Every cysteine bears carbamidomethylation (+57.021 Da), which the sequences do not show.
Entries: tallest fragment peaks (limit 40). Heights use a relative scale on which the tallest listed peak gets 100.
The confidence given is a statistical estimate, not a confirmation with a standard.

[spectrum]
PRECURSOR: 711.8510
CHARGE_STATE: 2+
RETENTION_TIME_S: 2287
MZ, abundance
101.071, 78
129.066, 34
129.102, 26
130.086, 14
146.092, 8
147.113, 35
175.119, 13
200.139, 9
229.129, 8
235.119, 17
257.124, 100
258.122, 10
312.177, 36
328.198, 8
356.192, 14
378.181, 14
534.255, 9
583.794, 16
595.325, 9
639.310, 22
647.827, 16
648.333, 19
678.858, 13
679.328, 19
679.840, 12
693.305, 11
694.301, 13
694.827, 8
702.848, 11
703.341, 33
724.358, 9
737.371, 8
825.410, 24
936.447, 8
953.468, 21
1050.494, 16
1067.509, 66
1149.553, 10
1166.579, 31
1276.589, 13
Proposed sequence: GAQVNQTERYEK 99%
Elemental formula: C59H95N19O22
Explained intensity: 75%
Organism: Homo sapiens
Order taken from the database: G1-A2, R9-E11
Ion assignments:
101.071,a(2)
129.066,b(2)
129.102,y(1)-H2O
130.086,y(1)-NH3
147.113,y(1)
229.129,a(3)
257.124,b(3)
328.198,a(4)
356.192,b(4)
534.255,y(8)^2+
583.794,y(9)^2+
595.325,y(4)
639.310,y(10)-NH3^2+
647.827,y(10)^2+
648.333,y(10)^2+ isotope
702.848,parent-H2O^2+
703.341,parent-NH3^2+
724.358,y(5)
825.410,y(6)
936.447,y(7)-NH3
953.468,y(7)
1067.509,y(8)
1149.553,y(9)-NH3
1166.579,y(9)
1276.589,b(11)

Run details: Species sampled: Homo sapiens. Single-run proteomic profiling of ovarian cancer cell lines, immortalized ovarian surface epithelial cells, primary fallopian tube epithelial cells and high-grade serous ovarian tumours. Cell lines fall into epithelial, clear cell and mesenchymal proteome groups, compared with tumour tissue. The sample: material: cell line; strain: TYKNUCP. Enzymatic digestion was performed using trypsin. Precursor fragmentation: HCD.